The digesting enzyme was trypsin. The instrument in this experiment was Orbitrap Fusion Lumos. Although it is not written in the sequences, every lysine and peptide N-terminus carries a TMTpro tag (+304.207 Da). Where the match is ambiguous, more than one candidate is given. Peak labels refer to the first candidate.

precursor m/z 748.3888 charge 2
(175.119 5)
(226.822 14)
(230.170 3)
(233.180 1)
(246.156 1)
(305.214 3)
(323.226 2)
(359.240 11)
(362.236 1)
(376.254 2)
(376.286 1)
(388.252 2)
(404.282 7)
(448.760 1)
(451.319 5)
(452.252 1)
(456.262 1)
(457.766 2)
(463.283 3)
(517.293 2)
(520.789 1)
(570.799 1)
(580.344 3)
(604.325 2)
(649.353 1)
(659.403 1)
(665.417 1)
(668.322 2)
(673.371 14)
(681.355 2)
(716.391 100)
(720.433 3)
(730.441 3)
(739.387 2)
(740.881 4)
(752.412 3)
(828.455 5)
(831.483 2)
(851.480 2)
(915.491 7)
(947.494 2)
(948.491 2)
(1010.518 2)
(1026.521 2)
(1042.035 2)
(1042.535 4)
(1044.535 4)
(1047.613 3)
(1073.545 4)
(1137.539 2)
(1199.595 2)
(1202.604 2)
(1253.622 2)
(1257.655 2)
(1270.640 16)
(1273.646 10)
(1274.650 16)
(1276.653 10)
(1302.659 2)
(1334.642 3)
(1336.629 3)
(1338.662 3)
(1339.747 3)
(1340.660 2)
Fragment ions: 175.119: y1, 246.156: y2, 359.240: y3, 828.455: y8, 915.491: y9, 1044.535: y10, 452.252: b1, 668.322: b3, 1137.539: b8, 456.262: y4-H2O, 1026.521: y10-H2O, 517.293: b2-CH4SO, 604.325: b3-CH4SO, 1073.545: b8-CH4SO, 716.391: parent-CH4SO++, 739.387: parent-H2O++, 305.214: whole tag
Leading candidate: M(+15.99)ESPLGSDLAR
Posterior probability: 0.90
Other contenders: none close
Modifications: oxidation on M1 | Explained intensity: 47% | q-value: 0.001 | Residues whose order the peaks leave open: P4-D8